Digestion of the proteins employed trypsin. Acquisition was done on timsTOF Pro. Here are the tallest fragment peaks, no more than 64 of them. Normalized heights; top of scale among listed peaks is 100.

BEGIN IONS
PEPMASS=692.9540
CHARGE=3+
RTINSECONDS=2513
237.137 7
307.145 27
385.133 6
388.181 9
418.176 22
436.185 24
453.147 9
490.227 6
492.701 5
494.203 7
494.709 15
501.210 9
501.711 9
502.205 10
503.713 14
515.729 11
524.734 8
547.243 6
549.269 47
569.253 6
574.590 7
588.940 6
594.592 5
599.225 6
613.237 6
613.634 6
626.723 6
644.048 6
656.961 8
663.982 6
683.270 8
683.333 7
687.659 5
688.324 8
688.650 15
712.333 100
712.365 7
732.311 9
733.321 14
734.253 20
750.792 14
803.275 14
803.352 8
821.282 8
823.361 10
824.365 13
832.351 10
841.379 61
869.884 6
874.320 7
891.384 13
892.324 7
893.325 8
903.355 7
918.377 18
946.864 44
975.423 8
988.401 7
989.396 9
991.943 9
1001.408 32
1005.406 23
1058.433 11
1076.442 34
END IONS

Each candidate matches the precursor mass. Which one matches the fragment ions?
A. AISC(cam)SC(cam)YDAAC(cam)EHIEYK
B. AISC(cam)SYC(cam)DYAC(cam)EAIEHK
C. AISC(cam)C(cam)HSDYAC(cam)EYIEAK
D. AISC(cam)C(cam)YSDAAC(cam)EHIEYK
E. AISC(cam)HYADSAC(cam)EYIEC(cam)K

E, sequence AISC(cam)HYADSAC(cam)EYIEC(cam)K. Matched b and y fragment ions: 2 for A, 2 for B, 2 for C, 2 for D and 16 for E.

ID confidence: near certain
Fragment assignments: 307.145 (y2); 418.176 (y3-H2O); 436.185 (y3); 453.147 (int. C(cam)EY); 492.701 (y7-NH3++); 494.203 (b9-H2O++); 501.210 (y7++); 501.711 (y7++ 13C); 549.269 (y4); 569.253 (b5); 683.270 (b12++); 712.333 (y5); 732.311 (b6); 803.352 (b7); 823.361 (y6-H2O); 824.365 (y6-NH3); 841.379 (y6); 903.355 (y14++); 918.377 (b8); 946.864 (y15++); 1001.408 (y7); 1005.406 (b9); 1058.433 (b10-H2O); 1076.442 (b10)